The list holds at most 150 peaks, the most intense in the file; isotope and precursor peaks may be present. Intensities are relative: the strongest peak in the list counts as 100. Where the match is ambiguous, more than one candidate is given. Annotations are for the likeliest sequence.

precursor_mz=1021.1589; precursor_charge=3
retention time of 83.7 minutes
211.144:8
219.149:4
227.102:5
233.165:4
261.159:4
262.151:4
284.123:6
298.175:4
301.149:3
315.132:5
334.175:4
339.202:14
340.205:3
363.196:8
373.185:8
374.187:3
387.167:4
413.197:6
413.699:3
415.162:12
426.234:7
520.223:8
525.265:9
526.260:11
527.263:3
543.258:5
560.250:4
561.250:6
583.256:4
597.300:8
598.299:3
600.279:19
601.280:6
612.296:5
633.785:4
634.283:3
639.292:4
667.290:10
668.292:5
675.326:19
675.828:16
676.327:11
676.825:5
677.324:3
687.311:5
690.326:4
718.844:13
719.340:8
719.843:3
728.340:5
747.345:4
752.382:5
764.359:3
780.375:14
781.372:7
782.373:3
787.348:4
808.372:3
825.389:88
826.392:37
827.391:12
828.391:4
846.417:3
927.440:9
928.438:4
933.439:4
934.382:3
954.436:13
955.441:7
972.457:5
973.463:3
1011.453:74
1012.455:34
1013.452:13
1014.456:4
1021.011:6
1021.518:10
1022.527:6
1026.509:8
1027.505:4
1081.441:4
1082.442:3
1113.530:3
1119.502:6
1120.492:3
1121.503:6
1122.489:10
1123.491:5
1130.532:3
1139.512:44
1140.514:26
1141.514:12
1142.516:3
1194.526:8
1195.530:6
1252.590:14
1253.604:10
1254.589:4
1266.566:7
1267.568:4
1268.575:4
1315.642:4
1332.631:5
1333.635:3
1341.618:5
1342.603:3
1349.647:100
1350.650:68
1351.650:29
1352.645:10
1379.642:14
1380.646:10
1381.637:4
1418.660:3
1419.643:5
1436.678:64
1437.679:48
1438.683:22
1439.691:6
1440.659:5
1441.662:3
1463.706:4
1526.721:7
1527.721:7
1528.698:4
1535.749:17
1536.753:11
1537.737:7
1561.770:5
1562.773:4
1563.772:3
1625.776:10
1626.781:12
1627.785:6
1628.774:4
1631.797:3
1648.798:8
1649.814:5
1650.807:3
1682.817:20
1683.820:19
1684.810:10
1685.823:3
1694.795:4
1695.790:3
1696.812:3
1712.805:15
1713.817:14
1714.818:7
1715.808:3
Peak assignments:
1349.647 y12
825.389 y7
1011.453 y9
1350.650 y12 iso1
1436.678 y13
1437.679 y13 iso1
1139.512 y10
826.392 y7 iso1
1012.455 y9 iso1
1351.650 a12
1140.514 y10 iso1
1438.683 y13 iso2
1682.817 y15
600.279 b6
675.326 y12++
1683.820 y15 iso1
1535.749 y14
675.828 y12++ iso1
1712.805 b15
339.202 PIQ internal
1379.642 b12
1252.590 y11
1713.817 b15 iso1
780.375 PFQM(ox)FI internal
954.436 y8
1013.452 y9 iso2
718.844 y13++
1626.781 b14 iso1
415.162 PEGM internal
827.391 y7 iso2
1141.514 y10 iso2
526.260 y4
1536.753 y14 iso1
676.327 y12++ iso2
1253.604 y11 iso1
1625.776 b14
1122.489 y10-NH3
1684.810 a15
1352.645 a12 iso1
1380.646 b12 iso1
667.290 PFQM(ox)F internal
525.265 PIQGE internal
363.196 y3
211.144 PI internal
373.185 PFQ internal
719.340 y13++ iso1
520.223 PFQM(ox) internal
597.300 y5
1526.721 b13
1527.721 b13 iso1
1714.818 b15 iso2
955.441 y8 iso1
1266.566 b11
781.372 PFQM(ox)FI internal iso1
426.234 SPIQ internal
1627.785 b14 iso2
1439.691 y13 iso3
284.123 PEG internal
413.197 y7++
1121.503 y10-H2O
601.280 b6 iso1
561.250 y10-H2O++
1119.502 b10
668.292 PFQM(ox)F internal iso1
972.457 b9
1123.491 y10-NH3 iso1
315.132 QGE internal
1341.618 b24-NH3++
728.340 y6
676.825 y12++ iso3
1419.643 y13-NH3
1332.631 y12-NH3
227.102 PE internal
334.175 FVS internal
1014.456 y9 iso3
1315.642 b12-CH4SO
690.326 b12++
560.250 b10++
828.391 y7 iso3
298.175 SPI internal
233.165 FI-CO internal
1267.568 b11 iso1
262.151 y2
633.785 b11++
1268.575 b11 iso2
261.159 FI internal
583.256 b6-NH3
1694.795 b15-H2O
1695.790 b15-H2O iso1
413.699 y7++ iso1
1685.823 a15 iso1
1142.516 y10 iso3
719.843 y13++ iso2
1715.808 b15 iso3
808.372 y7-NH3
973.463 b9 iso1
598.299 y5 iso1
527.263 y4 iso1
374.187 PFQ internal iso1
1418.660 y13-H2O
782.373 PFQM(ox)FI internal iso2
340.205 PIQ internal iso1
1333.635 y12-NH3 iso1
634.283 b11++ iso1
First choice: GKPEGMPFQM(ox)FIFVSPIQGEPMAYTSR
Confidence: very high
Next best: none
Modified residues: oxidation on M10 | Bond coverage: 18 of 26 | Protein match: Uncharacterized protein (100118565, A0A7M6UW47) | Location: 608-634 | Organism: Nasonia vitripennis | Residues the ladder does not order: G1-M6, P7-Q9, S26-R27

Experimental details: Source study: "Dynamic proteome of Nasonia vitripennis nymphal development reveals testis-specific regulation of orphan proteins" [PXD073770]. Source species: Nasonia vitripennis. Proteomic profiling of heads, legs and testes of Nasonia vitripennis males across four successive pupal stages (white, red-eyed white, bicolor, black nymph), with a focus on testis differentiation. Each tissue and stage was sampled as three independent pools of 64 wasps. Proteins were subjected to digestion with trypsin. Acquired on Q Exactive HF.